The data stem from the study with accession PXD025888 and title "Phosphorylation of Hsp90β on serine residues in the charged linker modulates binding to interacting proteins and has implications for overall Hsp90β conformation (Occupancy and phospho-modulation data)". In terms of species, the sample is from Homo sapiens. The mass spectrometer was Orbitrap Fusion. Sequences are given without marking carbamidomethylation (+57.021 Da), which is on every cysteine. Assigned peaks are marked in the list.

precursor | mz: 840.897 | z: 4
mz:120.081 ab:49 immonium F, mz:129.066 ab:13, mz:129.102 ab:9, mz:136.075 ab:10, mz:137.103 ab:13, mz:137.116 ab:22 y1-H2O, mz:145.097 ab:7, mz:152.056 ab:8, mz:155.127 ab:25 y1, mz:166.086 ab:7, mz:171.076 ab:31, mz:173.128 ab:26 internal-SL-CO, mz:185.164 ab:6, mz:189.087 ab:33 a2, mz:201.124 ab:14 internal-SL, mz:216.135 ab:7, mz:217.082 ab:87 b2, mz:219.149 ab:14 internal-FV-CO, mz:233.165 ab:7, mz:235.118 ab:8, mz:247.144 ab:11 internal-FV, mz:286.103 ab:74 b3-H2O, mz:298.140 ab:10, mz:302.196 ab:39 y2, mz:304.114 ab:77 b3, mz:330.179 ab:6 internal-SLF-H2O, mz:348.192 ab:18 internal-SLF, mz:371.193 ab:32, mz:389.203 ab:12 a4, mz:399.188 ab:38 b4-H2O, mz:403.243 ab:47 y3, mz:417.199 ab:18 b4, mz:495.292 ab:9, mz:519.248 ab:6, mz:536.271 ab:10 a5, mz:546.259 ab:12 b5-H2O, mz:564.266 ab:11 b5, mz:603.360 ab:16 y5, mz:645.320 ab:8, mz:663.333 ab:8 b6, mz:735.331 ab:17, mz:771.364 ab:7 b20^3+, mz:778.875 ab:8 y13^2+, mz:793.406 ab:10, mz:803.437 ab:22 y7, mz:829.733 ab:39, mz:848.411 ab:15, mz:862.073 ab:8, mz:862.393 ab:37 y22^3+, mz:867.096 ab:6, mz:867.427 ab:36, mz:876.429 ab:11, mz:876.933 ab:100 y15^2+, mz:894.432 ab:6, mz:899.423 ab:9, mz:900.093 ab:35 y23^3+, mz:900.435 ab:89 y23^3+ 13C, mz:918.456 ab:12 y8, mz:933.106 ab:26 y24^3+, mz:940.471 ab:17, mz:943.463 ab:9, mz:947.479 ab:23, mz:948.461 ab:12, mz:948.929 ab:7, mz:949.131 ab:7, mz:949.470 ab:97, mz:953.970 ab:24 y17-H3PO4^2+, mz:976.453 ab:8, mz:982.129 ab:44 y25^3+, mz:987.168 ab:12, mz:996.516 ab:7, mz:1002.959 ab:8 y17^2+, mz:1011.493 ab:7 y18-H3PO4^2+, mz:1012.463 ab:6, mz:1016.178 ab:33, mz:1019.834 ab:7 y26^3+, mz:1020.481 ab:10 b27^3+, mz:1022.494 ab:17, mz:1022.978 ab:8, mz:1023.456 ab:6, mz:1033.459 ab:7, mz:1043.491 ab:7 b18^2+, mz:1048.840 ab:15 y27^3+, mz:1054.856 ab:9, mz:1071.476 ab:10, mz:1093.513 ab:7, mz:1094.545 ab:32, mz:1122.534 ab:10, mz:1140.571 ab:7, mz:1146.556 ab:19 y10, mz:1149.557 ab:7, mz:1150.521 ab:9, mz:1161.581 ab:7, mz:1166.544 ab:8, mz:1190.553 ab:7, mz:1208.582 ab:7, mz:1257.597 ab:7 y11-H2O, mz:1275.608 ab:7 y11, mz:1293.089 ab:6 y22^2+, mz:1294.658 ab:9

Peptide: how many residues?
29 residues long.

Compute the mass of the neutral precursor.
Taking the proton mass 1.00728 off the m/z and then multiplying by 4 gives 3359.559 Da.

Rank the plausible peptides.
TDSLFVLPSR[Label:13C(6)15N(4)]DDAT[Phospho]PVR[Label:13C(6)15N(4)]DEPMDAESITFK[Label:13C(6)15N(2)] (confidence 0.90); or TDSLFVLPS[Phospho]R[Label:13C(6)15N(4)]DDATPVR[Label:13C(6)15N(4)]DEPMDAESITFK[Label:13C(6)15N(2)] (confidence 0.05)
These differ only in where the modification sits.

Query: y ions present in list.
y1, y2, y3, y5, y7, y8, y10, y11, y13, y15, y17, y22, y23, y24, y25, y26 and y27.

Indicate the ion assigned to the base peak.
At m/z 876.933 the ion is y15^2+, which denotes the last 15 residues (PVRDEPMDAESITFK), charge 2+.

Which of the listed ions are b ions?
b2, b3, b4, b5, b6, b18, b20 and b27.